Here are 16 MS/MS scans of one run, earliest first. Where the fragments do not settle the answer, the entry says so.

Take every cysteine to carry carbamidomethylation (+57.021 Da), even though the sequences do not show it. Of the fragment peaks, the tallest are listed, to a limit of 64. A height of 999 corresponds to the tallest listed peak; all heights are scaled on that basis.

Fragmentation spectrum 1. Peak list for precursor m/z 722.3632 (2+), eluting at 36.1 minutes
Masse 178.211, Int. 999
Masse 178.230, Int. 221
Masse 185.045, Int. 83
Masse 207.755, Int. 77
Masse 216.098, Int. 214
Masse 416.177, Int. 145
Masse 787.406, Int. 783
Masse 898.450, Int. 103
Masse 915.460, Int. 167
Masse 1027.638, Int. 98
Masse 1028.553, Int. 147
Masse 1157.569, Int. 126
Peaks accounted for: 216.098 (b2), 416.177 (b4), 787.406 (y6), 898.450 (y7-17), 915.460 (y7), 1028.553 (y8)
Ranking: {"NTAELQPESGK(gg)R": "probable"}
Molecular formula: C58H98N20O23
Monoisotopic mass: 1442.7114 Da
Intensity explained: 49%
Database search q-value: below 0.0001

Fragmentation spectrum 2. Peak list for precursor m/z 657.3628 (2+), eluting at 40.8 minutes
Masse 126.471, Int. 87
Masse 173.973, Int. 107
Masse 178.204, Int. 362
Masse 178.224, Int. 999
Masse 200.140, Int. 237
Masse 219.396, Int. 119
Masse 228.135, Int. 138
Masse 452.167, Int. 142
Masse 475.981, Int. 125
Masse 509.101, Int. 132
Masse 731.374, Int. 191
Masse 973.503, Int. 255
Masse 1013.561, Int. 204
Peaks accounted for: 200.140 (a2), 228.135 (b2), 731.374 (y6), 973.503 (y7)
Ranking: {"NLLK(gg)TEPTQR": "probable"}
Molecular formula: C55H96N18O19
Monoisotopic mass: 1312.7099 Da
Intensity explained: 27%
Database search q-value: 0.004

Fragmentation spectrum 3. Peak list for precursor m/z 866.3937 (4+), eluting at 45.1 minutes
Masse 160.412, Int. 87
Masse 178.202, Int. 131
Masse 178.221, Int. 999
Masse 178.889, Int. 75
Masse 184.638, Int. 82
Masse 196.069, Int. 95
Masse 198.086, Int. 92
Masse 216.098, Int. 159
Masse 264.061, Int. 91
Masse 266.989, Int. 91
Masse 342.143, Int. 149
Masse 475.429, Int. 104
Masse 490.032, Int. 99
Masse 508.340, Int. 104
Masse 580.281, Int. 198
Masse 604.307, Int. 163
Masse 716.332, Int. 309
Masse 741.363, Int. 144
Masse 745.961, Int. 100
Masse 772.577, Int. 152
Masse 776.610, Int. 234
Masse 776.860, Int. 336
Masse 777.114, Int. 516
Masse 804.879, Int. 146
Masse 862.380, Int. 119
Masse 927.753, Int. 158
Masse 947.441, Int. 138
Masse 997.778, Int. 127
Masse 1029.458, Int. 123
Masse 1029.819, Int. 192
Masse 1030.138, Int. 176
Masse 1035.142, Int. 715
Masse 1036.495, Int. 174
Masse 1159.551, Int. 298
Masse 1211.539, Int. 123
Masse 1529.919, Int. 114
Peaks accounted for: 342.143 (b4-18), 580.281 (y11(2+)), 604.307 (y6), 716.332 (y15(2+)), 741.363 (y7), 947.441 (y18(2+)), 1035.142 (y29(3+)), 1159.551 (y11)
Ranking: {"GSSQPNLSTSHSEQEYGK(gg)AGGSPASYHGSTSPR": "possible"}

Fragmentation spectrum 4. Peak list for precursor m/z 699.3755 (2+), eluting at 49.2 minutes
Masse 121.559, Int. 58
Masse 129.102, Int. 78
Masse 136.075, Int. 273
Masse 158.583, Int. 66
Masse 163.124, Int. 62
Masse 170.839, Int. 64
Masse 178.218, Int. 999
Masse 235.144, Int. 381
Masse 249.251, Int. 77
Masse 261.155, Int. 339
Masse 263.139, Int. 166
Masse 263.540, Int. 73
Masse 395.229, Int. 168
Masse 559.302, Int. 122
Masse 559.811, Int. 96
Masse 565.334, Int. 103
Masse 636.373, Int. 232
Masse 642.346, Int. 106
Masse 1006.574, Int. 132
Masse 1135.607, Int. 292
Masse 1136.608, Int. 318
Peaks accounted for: 129.102 (y1-18), 136.075 (Y immonium), 235.144 (a2), 263.139 (b2), 395.229 (y3), 559.302 (y9-18(2+)), 565.334 (y5), 636.373 (y6), 1006.574 (y8), 1135.607 (y9), 1136.608 (y9 13C)
Ranking: {"YVEQK(gg)AGITFK": "confident"}
Molecular formula: C64H100N16O19
Monoisotopic mass: 1396.7351 Da
Intensity explained: 54%
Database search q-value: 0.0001

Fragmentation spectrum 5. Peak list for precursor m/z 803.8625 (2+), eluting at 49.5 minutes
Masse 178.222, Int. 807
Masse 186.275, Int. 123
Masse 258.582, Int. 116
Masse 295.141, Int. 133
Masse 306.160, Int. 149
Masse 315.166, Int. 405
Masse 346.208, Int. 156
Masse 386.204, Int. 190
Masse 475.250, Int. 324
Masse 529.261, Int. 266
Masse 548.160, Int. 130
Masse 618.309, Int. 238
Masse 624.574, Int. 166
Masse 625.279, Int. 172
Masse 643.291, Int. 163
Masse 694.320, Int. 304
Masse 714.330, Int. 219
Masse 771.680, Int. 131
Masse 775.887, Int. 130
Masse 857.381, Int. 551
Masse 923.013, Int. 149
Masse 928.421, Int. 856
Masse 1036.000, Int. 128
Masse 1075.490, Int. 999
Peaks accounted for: 306.160 (y2), 694.320 (y6), 857.381 (y7), 928.421 (y8), 1075.490 (y9)
Ranking: {"SDSK(gg)FAYTGTEMR": "probable"}
Molecular formula: C67H103N19O25S
Monoisotopic mass: 1605.7093 Da
Intensity explained: 41%
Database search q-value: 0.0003

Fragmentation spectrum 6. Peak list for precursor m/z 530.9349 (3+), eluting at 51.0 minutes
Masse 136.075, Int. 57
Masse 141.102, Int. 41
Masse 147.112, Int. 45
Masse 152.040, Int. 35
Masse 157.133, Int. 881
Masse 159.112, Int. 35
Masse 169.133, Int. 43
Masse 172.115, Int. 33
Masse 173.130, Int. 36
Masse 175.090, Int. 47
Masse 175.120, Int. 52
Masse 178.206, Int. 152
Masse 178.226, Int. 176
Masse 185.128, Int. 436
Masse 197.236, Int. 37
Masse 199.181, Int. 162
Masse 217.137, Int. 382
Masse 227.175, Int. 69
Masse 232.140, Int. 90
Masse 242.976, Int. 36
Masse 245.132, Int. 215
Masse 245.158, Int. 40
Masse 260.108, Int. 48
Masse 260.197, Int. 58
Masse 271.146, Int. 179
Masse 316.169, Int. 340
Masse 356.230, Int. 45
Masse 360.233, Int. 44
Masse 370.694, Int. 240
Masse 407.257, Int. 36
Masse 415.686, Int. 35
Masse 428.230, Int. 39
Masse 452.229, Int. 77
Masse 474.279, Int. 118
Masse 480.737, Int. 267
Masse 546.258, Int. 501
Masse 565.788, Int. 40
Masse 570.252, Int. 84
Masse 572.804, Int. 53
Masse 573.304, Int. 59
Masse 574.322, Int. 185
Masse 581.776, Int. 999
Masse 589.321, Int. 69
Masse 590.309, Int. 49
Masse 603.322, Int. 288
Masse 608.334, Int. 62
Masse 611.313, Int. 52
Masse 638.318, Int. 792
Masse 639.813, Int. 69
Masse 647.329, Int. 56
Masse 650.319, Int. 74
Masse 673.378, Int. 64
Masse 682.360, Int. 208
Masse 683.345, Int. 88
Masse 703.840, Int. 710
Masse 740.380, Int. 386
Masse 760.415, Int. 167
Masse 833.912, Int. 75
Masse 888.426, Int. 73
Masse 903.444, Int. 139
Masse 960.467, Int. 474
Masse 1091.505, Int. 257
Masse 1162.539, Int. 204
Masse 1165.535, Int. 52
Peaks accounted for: 136.075 (Y immonium), 157.133 (a2), 175.120 (y1), 185.128 (b2), 217.137 (internal LM-28), 232.140 (y2), 245.132 (internal LM), 260.108 (internal AMG), 316.169 (b3), 370.694 (y5(2+)), 452.229 (y6(2+)), 474.279 (y3), 480.737 (y7(2+)), 546.258 (y8(2+)), 581.776 (y9(2+)), 603.322 (y4), 638.318 (y10(2+)), 703.840 (y11(2+)), 740.380 (y5), 903.444 (y6), 960.467 (y7), 1091.505 (y8), 1162.539 (y9)
Ranking: {"ALMLAMGYHEK(gg)GR": "confident"}
Molecular formula: C68H111N21O19S2
Monoisotopic mass: 1589.7807 Da
Intensity explained: 73%
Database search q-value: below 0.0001

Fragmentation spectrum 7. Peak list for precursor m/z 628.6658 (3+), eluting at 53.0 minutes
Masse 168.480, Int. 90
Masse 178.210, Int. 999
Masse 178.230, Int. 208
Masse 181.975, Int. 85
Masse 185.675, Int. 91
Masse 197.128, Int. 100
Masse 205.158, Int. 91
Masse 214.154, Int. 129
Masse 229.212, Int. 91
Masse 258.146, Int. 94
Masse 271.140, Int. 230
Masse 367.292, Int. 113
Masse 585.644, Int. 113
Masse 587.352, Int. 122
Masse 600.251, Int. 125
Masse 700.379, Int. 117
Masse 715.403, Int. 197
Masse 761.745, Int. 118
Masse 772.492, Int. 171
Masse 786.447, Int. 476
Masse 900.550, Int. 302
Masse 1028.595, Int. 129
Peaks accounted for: 214.154 (a2), 258.146 (y2-17), 271.140 (internal AQA), 587.352 (y5), 715.403 (y6), 786.447 (y7), 1028.595 (y8)
Ranking: {"QLQEEDLK(gg)AQAQLQK": "probable"}
Molecular formula: C79H134N24O29
Monoisotopic mass: 1882.9749 Da
Intensity explained: 33%
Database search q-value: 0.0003

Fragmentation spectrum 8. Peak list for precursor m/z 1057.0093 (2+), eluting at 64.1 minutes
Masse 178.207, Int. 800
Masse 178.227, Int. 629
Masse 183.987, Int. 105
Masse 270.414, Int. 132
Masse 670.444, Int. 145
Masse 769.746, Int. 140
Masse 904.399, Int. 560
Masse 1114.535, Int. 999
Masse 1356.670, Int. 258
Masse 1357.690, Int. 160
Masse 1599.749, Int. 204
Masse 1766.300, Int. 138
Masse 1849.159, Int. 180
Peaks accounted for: 904.399 (y7), 1114.535 (y9), 1356.670 (y10), 1599.749 (y12)
Ranking: {"SQGQLNEK(gg)PLPEGWEMR": "probable"}
Molecular formula: C90H141N27O30S
Monoisotopic mass: 2112.0058 Da
Intensity explained: 45%
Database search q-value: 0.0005

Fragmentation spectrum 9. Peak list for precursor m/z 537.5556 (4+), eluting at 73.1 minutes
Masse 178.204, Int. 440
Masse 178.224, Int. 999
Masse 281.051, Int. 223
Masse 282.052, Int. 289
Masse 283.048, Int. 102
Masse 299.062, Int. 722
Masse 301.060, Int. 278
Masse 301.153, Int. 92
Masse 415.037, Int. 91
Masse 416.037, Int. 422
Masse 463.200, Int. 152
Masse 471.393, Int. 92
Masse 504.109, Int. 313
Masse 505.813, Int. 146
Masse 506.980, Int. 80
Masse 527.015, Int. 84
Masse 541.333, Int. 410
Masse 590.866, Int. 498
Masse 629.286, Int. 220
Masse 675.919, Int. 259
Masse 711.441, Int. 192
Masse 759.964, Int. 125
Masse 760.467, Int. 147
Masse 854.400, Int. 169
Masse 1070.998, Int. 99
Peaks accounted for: 505.813 (y7(2+)), 506.980 (y13(3+)), 541.333 (y8(2+)), 590.866 (y9(2+)), 629.286 (b5), 675.919 (y11(2+)), 711.441 (y12(2+)), 759.964 (y13(2+)), 760.467 (y13(2+) 13C), 854.400 (b8)
Ranking: {"AHCFLPAGIVAVLK(gg)QRPR": "probable"}
Molecular formula: C96H159N31O23S
Monoisotopic mass: 2146.1946 Da
Intensity explained: 34%
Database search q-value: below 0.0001

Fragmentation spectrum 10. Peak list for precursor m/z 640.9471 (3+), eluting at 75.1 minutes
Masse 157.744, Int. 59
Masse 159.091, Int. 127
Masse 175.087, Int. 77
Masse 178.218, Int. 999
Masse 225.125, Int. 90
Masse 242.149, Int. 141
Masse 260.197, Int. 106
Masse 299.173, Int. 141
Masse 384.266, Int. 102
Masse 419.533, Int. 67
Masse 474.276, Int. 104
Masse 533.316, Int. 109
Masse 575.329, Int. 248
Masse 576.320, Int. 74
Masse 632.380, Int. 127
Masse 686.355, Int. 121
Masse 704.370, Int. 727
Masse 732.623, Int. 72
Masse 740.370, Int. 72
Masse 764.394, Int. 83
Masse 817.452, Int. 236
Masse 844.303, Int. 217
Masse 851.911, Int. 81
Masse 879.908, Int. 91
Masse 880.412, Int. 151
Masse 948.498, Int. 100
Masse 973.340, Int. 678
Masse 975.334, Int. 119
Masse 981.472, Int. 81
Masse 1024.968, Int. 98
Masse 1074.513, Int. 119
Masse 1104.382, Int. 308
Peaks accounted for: 474.276 (y3), 575.329 (y4), 686.355 (y5-18), 704.370 (y5), 817.452 (y6), 844.303 (b7), 948.498 (y7), 973.340 (b8), 1104.382 (b9)
Ranking: {"DAMHEMEEMIETK(gg)GR": "probable"}
Molecular formula: C76H125N23O29S3
Monoisotopic mass: 1919.8176 Da
Intensity explained: 46%
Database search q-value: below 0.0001

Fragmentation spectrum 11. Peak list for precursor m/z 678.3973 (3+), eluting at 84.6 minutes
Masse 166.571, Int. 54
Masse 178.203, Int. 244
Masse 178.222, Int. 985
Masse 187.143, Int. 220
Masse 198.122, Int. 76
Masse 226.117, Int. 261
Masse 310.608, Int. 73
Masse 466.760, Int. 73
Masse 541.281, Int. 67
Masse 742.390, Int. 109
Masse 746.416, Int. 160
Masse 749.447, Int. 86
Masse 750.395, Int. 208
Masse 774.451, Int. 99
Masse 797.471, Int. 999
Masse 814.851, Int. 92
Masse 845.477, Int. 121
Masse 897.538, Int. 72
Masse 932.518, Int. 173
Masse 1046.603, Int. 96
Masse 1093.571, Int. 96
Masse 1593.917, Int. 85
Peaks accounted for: 187.143 (a2), 198.122 (internal PQ-28), 226.117 (internal PQ), 466.760 (y7(2+)), 746.416 (y5), 797.471 (y13(2+)), 845.477 (y6), 932.518 (y7), 1593.917 (y13)
Ranking: {"TIPQPPILQLSVEK(gg)LSR": "probable"}
Molecular formula: C91H157N25O27
Monoisotopic mass: 2032.1681 Da
Intensity explained: 49%
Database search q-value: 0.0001

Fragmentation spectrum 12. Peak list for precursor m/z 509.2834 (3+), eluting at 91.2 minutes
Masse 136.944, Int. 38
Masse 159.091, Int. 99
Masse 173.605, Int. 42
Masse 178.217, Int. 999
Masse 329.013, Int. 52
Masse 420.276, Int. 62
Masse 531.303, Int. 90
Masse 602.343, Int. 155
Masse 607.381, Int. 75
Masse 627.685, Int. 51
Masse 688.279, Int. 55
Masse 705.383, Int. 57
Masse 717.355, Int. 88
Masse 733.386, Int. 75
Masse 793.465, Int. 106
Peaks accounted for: 159.091 (W immonium), 531.303 (b4), 602.343 (b5), 607.381 (y5), 733.386 (b6), 793.465 (y6)
Ranking: {"RVFQAMWLSFLK": "probable"}
Molecular formula: C74H112N18O15S
Monoisotopic mass: 1524.8275 Da
Intensity explained: 29%
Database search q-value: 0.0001

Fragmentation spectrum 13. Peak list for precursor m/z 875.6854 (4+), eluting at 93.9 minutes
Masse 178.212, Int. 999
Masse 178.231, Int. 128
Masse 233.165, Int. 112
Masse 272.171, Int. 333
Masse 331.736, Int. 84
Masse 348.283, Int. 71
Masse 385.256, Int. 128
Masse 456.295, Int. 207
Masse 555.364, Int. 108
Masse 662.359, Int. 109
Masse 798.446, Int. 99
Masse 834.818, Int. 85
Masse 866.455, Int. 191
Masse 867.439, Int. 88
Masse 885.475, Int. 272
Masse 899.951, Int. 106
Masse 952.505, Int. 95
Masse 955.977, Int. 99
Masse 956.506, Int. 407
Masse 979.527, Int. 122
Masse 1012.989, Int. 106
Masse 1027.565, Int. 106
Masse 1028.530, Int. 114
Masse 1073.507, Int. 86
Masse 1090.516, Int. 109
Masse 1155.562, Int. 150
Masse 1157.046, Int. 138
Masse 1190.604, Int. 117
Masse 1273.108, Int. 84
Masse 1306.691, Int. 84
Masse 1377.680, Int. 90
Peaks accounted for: 272.171 (y2), 385.256 (y3), 456.295 (y4), 555.364 (y5), 798.446 (y7), 885.475 (y8), 955.977 (b15(2+)), 956.506 (y9), 1012.989 (b16(2+)), 1027.565 (y10), 1073.507 (b8-17), 1155.562 (b19(2+)), 1190.604 (y11)
Ranking: {"EK(gg)DYKQALVQYMEGLNVADYAASDQVALPR": "possible", "EKDYK(gg)QALVQYMEGLNVADYAASDQVALPR": "possible"}
Same sequence; the site is what is uncertain.

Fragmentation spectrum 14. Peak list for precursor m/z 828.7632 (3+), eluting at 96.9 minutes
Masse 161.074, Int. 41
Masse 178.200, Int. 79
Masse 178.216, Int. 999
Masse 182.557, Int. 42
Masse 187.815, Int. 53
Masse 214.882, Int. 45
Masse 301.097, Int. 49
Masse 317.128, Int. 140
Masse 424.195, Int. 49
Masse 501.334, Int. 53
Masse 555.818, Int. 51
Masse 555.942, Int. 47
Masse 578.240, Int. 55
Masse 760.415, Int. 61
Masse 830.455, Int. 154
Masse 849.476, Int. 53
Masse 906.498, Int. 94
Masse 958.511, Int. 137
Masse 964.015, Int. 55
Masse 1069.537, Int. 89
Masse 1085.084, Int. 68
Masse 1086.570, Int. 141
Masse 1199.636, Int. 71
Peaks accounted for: 161.074 (a2), 317.128 (b3), 501.334 (y5), 830.455 (y8), 958.511 (y9), 1069.537 (y10-17), 1086.570 (y10)
Ranking: {"GMQLEDLK(gg)QQLQQAEEALVAK": "probable"}
Molecular formula: C105H178N30O37S
Monoisotopic mass: 2483.2690 Da
Intensity explained: 29%
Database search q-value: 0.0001

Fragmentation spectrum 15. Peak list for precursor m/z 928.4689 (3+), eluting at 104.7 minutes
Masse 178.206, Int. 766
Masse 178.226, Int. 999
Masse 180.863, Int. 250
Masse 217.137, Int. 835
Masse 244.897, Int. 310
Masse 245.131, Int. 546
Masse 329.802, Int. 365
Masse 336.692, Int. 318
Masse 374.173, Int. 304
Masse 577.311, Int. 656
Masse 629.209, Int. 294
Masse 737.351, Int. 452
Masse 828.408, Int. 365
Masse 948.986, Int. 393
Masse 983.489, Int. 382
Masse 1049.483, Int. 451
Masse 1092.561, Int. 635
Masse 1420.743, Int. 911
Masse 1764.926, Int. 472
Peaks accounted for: 217.137 (a2), 245.131 (b2), 374.173 (b3), 577.311 (y4), 1092.561 (y7), 1420.743 (y10)
Ranking: {"MLESLLNSMSASVSLQK(gg)LCPWFK": "probable"}
Molecular formula: C123H199N31O36S3
Monoisotopic mass: 2782.3856 Da
Intensity explained: 40%
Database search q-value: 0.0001

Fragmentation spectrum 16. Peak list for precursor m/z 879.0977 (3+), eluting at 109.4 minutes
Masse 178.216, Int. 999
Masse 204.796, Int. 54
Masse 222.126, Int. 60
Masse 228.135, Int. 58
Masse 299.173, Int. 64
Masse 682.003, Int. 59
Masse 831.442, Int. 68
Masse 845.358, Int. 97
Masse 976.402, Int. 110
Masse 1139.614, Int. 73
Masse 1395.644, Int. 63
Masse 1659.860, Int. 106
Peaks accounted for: 845.358 (b7), 976.402 (b8), 1139.614 (y9), 1659.860 (y13)
Ranking: {"HNIM(ox)DFAMPYFIQVMKEYLTK": "possible"}

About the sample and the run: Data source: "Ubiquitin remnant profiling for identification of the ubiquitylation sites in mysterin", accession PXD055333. The sample was prepared from Homo sapiens. Experimental condition: strain: HEK293T; material: cells; genotype: mysterin RING finger mutant (H4014N) overexpression; extract: K-ε-GG ubiquitin remnant peptide enrichment. Digested with trypsin. Fragmentation was carried out by HCD, with Orbitrap Fusion Lumos as the instrument.